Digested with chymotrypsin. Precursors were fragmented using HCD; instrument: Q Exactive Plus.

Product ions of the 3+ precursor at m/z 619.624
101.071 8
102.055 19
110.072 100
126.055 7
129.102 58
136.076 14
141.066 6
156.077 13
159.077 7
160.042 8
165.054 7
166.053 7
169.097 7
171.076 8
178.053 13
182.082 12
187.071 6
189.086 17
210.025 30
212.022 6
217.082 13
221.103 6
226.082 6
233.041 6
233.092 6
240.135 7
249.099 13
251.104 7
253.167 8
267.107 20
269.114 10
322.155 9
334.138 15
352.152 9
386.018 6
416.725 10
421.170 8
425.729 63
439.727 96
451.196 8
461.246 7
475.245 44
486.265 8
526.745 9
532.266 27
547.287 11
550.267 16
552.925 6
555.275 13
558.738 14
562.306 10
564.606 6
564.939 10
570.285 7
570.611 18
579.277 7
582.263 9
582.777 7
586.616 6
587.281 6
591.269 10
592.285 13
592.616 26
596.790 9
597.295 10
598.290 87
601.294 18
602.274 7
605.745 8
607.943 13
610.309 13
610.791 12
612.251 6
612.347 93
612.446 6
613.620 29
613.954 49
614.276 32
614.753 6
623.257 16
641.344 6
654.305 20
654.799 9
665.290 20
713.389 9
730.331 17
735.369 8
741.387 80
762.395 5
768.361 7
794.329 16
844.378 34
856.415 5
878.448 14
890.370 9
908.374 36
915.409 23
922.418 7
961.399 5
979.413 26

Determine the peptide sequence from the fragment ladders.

The precursor at m/z 619.624 with charge 3+ has a neutral mass of 1855.850 Da.

y-ion ladder, read starting at the C-terminus, from H2O plus a proton (19.018):
y1 166.053: +147.035 = M(+15.99)
y2 322.155: +156.102 = R
y3 451.196: +129.041 = E
y4 550.267: +99.071 = V
y5 665.290: +115.023 = D
y6 794.329: +129.039 = E
y7 908.374: +114.045 = N
y8 979.413: +71.039 = A
Taking the last y ion from MH+ leaves 877.44 = a gap of unknown composition

Reading the b ions from the N-terminus, with a proton (1.007) as the start:
b 612.347: +611.340 = a gap of unknown composition
b 741.387: +129.040 = E
b 878.448: +137.061 = H

Result: <611.340>EHANEDVERM[Oxidation], incomplete where a mass is shown.

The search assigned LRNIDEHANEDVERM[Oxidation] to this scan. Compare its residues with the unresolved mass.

LRNID weighs 611.339, for the gap of 611.340.
Peptide mass: 1855.848 Da (calculated).

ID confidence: almost certain, 99%
Labelled peaks: E immonium at 102.055 | H immonium at 110.072 | y1 at 166.053 | internal-EH-H2O at 249.099 | b2-NH3 at 253.167 | internal-EH at 267.107 | y2 at 322.155 | b7++ at 439.727 | y3 at 451.196 | b8++ at 475.245 | y4-CH4SO at 486.265 | b9++ at 532.266 | y4 at 550.267 | y9++ at 558.738 | b10++ at 596.790 | b10++ iso1 at 597.295 | precursor-CH4SO+++ at 598.290 | y5-CH4SO at 601.294 | b5 at 612.347 | precursor-H2O+++ at 613.620 | precursor-NH3+++ at 613.954 | y10-NH3++ at 614.753 | y10++ at 623.257 | b11++ at 654.305 | y5 at 665.290 | a6 at 713.389 | y6-CH4SO at 730.331 | b6 at 741.387 | b13++ at 768.361 | y6 at 794.329 | y7-CH4SO at 844.378 | b7 at 878.448 | y7-H2O at 890.370 | y7 at 908.374 | y8-CH4SO at 915.409 | y8-H2O at 961.399 | y8 at 979.413